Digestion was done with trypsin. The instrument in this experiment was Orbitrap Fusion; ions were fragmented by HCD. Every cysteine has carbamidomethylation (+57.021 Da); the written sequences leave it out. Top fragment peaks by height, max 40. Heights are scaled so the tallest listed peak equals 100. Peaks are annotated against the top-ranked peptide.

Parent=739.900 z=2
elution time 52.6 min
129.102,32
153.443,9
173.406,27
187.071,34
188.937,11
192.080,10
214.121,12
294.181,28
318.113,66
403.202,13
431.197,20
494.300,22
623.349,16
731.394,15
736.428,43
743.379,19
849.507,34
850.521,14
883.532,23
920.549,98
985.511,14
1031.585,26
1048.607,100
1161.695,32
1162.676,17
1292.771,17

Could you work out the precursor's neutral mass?
The calculation (m/z − 1.00728) × 2 returns 1477.785 Da.

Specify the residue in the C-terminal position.
F, phenylalanine.

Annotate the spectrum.
294.181 = y2 | 494.300 = y4 | 623.349 = y5 | 736.428 = y6 | 849.507 = y7 | 920.549 = y8 | 1048.607 = y9 | 1161.695 = y10 | 187.071 = b2 | 318.113 = b3 | 431.197 = b4 | 743.379 = b7 | 985.511 = b9 | 1031.585 = y9-NH3 | 403.202 = a4 | 731.394 = precursor-NH3²⁺

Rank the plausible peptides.
#1 GEMLQALLESLKF 99%

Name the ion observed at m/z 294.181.
The peak at m/z 294.181 is the ion y2, which here means the last 2 residues (KF), charge 1+.

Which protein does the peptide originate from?
NAD-specific glutamate dehydrogenase (gdhB, A0A0D8FYP6), residues 1543 to 1555.